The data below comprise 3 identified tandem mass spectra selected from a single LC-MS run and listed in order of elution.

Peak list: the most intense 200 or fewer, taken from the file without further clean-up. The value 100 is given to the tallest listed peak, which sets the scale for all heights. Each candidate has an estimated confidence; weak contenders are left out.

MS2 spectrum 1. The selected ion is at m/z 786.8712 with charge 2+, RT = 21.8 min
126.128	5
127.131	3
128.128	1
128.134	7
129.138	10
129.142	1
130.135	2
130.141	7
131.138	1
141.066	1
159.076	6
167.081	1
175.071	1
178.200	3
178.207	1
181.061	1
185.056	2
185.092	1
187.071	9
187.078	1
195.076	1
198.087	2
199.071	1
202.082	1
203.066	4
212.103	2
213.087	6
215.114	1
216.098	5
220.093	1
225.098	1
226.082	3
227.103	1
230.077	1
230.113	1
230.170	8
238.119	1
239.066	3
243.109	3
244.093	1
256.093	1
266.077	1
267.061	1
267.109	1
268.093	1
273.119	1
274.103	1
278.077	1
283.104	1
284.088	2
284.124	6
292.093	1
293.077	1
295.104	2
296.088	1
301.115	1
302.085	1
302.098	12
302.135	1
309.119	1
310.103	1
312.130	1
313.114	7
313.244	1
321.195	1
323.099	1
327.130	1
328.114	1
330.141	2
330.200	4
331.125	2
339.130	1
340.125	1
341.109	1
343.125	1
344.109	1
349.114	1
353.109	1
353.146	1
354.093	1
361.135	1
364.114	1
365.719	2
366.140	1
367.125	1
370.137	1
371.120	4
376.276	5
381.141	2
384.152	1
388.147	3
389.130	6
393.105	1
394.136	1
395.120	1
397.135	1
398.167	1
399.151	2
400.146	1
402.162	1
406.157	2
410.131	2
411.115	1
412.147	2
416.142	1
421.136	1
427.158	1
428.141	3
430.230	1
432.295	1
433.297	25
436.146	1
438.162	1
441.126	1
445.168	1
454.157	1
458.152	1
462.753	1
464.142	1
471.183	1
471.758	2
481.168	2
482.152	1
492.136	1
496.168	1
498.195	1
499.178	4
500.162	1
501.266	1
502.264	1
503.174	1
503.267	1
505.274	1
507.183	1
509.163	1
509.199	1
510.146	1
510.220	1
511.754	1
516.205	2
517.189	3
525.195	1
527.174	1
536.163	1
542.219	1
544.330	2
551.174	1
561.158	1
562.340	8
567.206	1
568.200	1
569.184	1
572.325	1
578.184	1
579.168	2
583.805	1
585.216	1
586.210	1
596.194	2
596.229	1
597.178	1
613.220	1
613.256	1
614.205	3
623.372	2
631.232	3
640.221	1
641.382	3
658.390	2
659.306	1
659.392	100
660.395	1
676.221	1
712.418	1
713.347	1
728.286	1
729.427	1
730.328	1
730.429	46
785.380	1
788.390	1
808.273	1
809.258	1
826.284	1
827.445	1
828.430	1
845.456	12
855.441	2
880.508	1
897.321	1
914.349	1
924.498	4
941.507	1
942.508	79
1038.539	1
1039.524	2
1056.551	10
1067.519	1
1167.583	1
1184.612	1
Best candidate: DADSQNPDAPEGK[+229.1629] (almost certain, 99%)
Assigned peaks: y1+ 376.276, y2+ 433.297, y3+ 562.340, y4+ 659.392, y5+ 730.429, y6+ 845.456, y7+ 942.508, y7++ 471.758, y8+ 1056.551, y9+ 1184.612, b2+ 187.071, b3+ 302.098, b4+ 389.130, b5+ 517.189, b6+ 631.232, b7+ 728.286, b9+ 914.349, y3-H2O+ 544.330, y4-H2O+ 641.382, y5-H2O+ 712.418, y6-H2O+ 827.445, y6-NH3+ 828.430, y7-H2O+ 924.498, y7-H2O++ 462.753, y8-H2O+ 1038.539, y8-NH3+ 1039.524, y9-NH3+ 1167.583, y9-H2O++ 583.805, b3-H2O+ 284.088, b4-H2O+ 371.120, b5-H2O+ 499.178, b5-NH3+ 500.162, b6-H2O+ 613.220, b6-NH3+ 614.205, b8-NH3+ 826.284, b9-NH3+ 897.321, a2+ 159.076, a3+ 274.103, a4+ 361.135, int DS-CO 175.071, int DS-H2O 185.056, int PD-CO 185.092, int SQ-H2O 198.087, int DS 203.066, int NP 212.103, int PD 213.087, int QN-CO 215.114, int SQ 216.098, int PE 227.103, int QN 243.109, int PDA 284.124, int SQN-H2O 312.130, int DSQ-H2O 313.114, int NPD 327.130, int SQN 330.141, int DSQ 331.125, int NPDA 398.167, int ADSQ 402.162, int DSQN 445.168, int PDAPE 510.220, whole tag 230.170, reporter 126.128, reporter 127.131, reporter 128.128, reporter 128.134, reporter 129.138, reporter 129.142, reporter 130.135, reporter 130.141, reporter 131.138, y4+ 13C 660.395

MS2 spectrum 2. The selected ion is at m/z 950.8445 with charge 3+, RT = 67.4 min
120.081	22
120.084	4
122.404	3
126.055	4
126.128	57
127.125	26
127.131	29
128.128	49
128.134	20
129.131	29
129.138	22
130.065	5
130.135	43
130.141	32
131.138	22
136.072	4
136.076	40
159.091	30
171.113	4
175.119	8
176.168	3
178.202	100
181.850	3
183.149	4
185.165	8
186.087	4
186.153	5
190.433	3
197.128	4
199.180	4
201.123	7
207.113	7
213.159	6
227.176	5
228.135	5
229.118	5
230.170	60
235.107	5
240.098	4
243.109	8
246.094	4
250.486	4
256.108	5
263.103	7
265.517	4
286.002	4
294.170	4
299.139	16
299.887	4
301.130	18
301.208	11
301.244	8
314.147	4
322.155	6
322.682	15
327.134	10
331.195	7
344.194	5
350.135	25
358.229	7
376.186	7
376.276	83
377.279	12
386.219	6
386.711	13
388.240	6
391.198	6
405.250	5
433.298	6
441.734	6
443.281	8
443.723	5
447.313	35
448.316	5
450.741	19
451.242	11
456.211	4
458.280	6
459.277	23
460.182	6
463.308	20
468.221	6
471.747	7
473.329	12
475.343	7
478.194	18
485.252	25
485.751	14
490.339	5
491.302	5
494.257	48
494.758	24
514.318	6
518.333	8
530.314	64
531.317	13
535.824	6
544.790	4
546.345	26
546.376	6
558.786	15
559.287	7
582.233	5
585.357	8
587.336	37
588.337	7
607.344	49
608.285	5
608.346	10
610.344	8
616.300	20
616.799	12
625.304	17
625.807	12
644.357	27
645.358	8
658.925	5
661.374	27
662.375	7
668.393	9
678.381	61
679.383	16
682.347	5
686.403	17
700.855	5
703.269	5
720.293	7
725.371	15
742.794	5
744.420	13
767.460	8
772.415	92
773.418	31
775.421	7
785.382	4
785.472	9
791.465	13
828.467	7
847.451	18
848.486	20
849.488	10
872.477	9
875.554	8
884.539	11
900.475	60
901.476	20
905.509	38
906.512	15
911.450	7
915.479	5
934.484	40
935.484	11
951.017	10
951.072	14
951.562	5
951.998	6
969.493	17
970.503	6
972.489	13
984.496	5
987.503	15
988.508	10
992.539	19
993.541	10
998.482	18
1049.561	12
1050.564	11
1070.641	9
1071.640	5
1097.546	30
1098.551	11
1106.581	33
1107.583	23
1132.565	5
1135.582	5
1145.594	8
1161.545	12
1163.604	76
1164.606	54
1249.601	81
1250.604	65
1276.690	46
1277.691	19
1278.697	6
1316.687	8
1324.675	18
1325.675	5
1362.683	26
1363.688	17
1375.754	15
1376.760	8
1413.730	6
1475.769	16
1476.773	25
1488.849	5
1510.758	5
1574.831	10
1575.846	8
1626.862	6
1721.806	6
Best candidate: [+229.1629]-ASAAGGQQSFDLLVIGGGSGGLAC[+57.0215]AK[+229.1629] (almost certain, 99%)
Assigned peaks: y1+ 376.276, y2+ 447.313, y3+ 607.344, y4+ 678.381, y5+ 791.465, y6+ 848.486, y7+ 905.509, y8+ 992.539, y9+ 1049.561, y10+ 1106.581, y11+ 1163.604, y12+ 1276.690, y13+ 1375.754, y14+ 1488.849, b1+ 301.208, b2+ 388.240, b3+ 459.277, b4+ 530.314, b5+ 587.336, b6+ 644.357, b7+ 772.415, b8+ 900.475, b9+ 987.503, b11+ 1249.601, b12+ 1362.683, b13+ 1475.769, b14+ 1574.831, y10-H2O++ 544.790, y11-H2O+ 1145.594, b9-H2O+ 969.493, a7+ 744.420, a8+ 872.477, int IG 171.113, int LV-CO 185.165, int GQ 186.087, int LL-CO 199.180, int DL-CO 201.123, int SF-CO 207.113, int LV 213.159, int LL 227.176, int IGG 228.135, int DL 229.118, int SF 235.107, int GGQ 243.109, int FD 263.103, int GQQ 314.147, int SFD 350.135, int FDL 376.186, int QSFD 478.194, Imm-F 120.081, whole tag 230.170, reporter 126.128, reporter 127.125, reporter 127.131, reporter 128.128, reporter 128.134, reporter 129.131, reporter 129.138, reporter 130.135, reporter 130.141, reporter 131.138, y1+ 13C 377.279, y2+ 13C 448.316, b4+ 13C 531.317, b5+ 13C 588.337, y3+ 13C 608.346, b6+ 13C 645.358, y4+ 13C 679.383, b7+ 13C 773.418, y6+ 13C 849.488, b8+ 13C 901.476, y7+ 13C 906.512, b9-H2O+ 13C 970.503, b9+ 13C 988.508, y8+ 13C 993.541, y9+ 13C 1050.564, y10+ 13C 1107.583, y11+ 13C 1164.606, b11+ 13C 1250.604, y12+ 13C 1277.691, y12+ 13C2 1278.697, b12+ 13C 1363.688, y13+ 13C 1376.760, b13+ 13C 1476.773, b14+ 13C 1575.846

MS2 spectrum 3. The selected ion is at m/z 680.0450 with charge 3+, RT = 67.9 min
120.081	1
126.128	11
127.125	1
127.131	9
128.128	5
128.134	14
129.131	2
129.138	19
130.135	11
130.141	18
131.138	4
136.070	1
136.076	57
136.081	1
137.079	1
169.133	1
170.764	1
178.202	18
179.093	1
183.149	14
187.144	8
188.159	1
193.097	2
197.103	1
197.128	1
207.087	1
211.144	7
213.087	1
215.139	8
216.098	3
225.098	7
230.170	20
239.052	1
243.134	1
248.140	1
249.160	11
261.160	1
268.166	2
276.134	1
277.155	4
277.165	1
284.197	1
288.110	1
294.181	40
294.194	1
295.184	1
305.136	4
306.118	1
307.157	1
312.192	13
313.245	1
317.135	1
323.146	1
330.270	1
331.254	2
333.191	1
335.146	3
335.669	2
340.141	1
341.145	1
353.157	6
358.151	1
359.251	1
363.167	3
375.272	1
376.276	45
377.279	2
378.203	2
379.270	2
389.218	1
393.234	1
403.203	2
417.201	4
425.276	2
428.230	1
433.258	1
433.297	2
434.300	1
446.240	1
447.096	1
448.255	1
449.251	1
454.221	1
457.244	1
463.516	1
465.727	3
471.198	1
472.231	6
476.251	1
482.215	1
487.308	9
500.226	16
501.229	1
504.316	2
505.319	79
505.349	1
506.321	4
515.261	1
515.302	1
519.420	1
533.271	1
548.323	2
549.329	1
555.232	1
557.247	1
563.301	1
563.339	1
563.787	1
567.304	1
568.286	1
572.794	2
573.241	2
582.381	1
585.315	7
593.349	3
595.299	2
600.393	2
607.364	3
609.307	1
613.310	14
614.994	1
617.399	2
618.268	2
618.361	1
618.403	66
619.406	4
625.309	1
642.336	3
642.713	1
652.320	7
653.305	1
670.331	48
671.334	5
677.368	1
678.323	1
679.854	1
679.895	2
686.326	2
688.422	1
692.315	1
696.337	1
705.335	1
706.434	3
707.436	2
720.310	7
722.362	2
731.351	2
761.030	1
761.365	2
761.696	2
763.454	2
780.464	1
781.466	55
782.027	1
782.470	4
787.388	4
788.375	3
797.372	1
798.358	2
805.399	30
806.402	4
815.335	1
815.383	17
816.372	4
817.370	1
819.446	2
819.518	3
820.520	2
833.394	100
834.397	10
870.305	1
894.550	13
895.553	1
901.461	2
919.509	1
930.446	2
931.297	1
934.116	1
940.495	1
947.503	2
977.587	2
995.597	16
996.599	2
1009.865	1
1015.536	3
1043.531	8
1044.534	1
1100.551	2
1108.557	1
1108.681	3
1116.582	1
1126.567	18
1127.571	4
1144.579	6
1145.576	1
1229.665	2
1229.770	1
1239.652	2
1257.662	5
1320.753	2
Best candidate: HSQFIGYPITLYLEK[+229.1629] (almost certain, 99%)
Assigned peaks: y1+ 376.276, y2+ 505.319, y3+ 618.403, y4+ 781.466, y5+ 894.550, y6+ 995.597, y7+ 1108.681, b2+ 225.098, b3+ 353.157, b4+ 500.226, b5+ 613.310, b5++ 307.157, b6+ 670.331, b6++ 335.669, b7+ 833.394, b7++ 417.201, b8+ 930.446, b8++ 465.727, b9+ 1043.531, b10+ 1144.579, b10++ 572.794, b11+ 1257.662, y1-NH3+ 359.251, y2-H2O+ 487.308, y3-H2O+ 600.393, y4-H2O+ 763.454, y6-H2O+ 977.587, b2-H2O+ 207.087, b3-H2O+ 335.146, b4-H2O+ 482.215, b5-H2O+ 595.299, b6-H2O+ 652.320, b6-NH3+ 653.305, b7-H2O+ 815.383, b7-NH3+ 816.372, b10-H2O+ 1126.567, b10-H2O++ 563.787, b11-H2O+ 1239.652, a2+ 197.103, a4+ 472.231, a5+ 585.315, a6+ 642.336, a7+ 805.399, a9+ 1015.536, a10+ 1116.582, a11+ 1229.665, int PI-CO 183.149, int IT-CO 187.144, int IT-H2O 197.128, int PI 211.144, int IT 215.139, int SQ 216.098, int LE 243.134, int QF-CO 248.140, int LY-CO 249.160, int FI 261.160, int QF 276.134, int LY 277.155, int PIT-H2O 294.181, int PIT 312.192, int SQF 363.167, int TLY 378.203, int QFI 389.218, int PITL 425.276, int QFIG 446.240, int SQFI 476.251, Imm-F 120.081, Imm-Y 136.076, whole tag 230.170, reporter 126.128, reporter 127.125, reporter 127.131, reporter 128.128, reporter 128.134, reporter 129.131, reporter 129.138, reporter 130.135, reporter 130.141, reporter 131.138, Imm-Y 13C 137.079, int PIT-H2O 13C 295.184, y1+ 13C 377.279, b4+ 13C 501.229, y2+ 13C 506.321, y3+ 13C 619.406, b6+ 13C 671.334, y4+ 13C 782.470, a7+ 13C 806.402, b7-NH3+ 13C 817.370, b7+ 13C 834.397, y5+ 13C 895.553, y6+ 13C 996.599, b9+ 13C 1044.534, b10-H2O+ 13C 1127.571, b10+ 13C 1145.576

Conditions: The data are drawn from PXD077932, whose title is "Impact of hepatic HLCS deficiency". The sample was prepared from Mus musculus. The sample: run type: fraction series; material: liver; genotype: Hlcs floxed; time: 24 h fasted; tmt mix: eGFP-injected control and iCre-injected Hlcs liver knockout; fraction: 9. The digestion used trypsin. For these measurements the instrument was Orbitrap Fusion Lumos and fragmentation was done by HCD.